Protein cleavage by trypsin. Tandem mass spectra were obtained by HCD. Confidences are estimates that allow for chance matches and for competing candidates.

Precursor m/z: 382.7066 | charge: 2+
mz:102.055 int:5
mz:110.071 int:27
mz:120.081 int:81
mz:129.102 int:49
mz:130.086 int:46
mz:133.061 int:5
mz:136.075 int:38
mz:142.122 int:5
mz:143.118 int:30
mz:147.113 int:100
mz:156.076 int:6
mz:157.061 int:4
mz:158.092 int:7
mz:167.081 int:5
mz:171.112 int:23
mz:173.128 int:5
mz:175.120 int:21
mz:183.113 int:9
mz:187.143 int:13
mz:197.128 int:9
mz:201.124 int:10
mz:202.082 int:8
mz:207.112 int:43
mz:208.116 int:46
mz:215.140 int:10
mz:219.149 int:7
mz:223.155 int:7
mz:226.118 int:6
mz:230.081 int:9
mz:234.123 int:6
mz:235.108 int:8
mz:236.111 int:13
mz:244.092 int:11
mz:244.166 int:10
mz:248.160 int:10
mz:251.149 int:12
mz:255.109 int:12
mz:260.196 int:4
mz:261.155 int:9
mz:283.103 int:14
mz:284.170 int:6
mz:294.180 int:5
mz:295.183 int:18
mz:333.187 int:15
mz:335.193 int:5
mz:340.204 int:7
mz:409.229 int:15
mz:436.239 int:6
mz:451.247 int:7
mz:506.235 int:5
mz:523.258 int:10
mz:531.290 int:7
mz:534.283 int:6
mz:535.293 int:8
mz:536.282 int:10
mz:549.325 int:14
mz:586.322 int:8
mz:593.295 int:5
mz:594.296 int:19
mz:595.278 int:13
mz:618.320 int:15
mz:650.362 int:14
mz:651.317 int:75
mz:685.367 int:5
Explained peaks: 175.12: y1 +R; 333.19: y3 +AS; 523.26: y4 +W(+3.99); 594.30: y5 +A; 651.32: y6 +G; 171.11: b2 +IG; 158.09: y1-NH3; 506.24: y4-NH3; 143.12: a2
Peptide candidates:
1. IGAW(+3.99)ASR, 90%
Precursor mass error: +1.3 ppm; Cleavages seen: 5 of 6; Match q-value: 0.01; Measured neutral mass: 763.399 Da